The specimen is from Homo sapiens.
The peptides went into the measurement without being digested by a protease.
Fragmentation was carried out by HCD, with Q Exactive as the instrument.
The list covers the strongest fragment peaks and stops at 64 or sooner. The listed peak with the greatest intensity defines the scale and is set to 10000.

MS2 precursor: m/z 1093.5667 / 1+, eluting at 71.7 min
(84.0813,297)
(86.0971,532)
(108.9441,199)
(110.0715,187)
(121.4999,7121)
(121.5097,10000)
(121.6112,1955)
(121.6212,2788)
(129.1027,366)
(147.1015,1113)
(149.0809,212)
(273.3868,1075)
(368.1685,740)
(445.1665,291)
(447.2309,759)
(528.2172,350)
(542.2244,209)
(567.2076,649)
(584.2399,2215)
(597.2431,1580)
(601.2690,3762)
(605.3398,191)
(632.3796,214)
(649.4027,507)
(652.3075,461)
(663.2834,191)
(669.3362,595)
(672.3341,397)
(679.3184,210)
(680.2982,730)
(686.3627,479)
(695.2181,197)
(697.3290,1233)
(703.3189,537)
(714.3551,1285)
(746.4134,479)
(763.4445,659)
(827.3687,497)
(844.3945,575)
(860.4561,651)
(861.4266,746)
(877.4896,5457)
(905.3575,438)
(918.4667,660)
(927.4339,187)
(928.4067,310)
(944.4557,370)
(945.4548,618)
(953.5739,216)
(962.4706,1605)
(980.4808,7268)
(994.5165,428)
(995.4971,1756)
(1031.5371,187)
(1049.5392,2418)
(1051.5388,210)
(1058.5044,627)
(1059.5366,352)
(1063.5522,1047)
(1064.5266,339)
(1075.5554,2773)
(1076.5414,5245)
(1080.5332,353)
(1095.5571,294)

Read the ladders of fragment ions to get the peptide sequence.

Neutral mass 1092.559 Da (precursor m/z 1093.5667, 1+).

The y-ion series, read from the C-terminus, with a start of 19.018 (water plus a proton):
y 649.4027: +630.3849 = a gap, not read here
y 763.4445: +114.0418 = N
y 877.4896: +114.0451 = N
Last y ion to whole peptide (MH+): 216.08 = a gap, perhaps C + L/I, or D + T, or E + S

The b ladder begins at 1.007 (a proton) and is read from the N-terminus:
b 445.1665: +444.1592 = a gap, not read here
b 601.2690: +156.1025 = R
b 714.3551: +113.0861 = L/I
b 861.4266: +147.0715 = F
b 962.4706: +101.0440 = T
From the last b ion to the whole peptide (MH+, less water): 113.09 = L/I

Partial sequence: {216.08}NNRLFTL. Leu and Ile weigh the same, so both are written L.

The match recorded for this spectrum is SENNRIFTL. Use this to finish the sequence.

Gap 216.08 -> SE (216.075)
Whole peptide: calculated 1092.556 Da, measured 1092.559.

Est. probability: 0.99
Annotated peaks:
- 86.10: immonium L/I
- 445.17: b4
- 584.24: b5-NH3
- 601.27: b5
- 632.38: y5-NH3
- 649.40: y5
- 686.36: a6
- 697.33: b6-NH3
- 714.36: b6
- 746.41: y6-NH3
- 763.44: y6
- 844.39: b7-NH3
- 860.46: y7-NH3
- 861.43: b7
- 877.49: y7
- 944.46: b8-H2O
- 945.45: b8-NH3
- 962.47: b8
- 1075.56: prec-H2O
- 1076.54: prec-NH3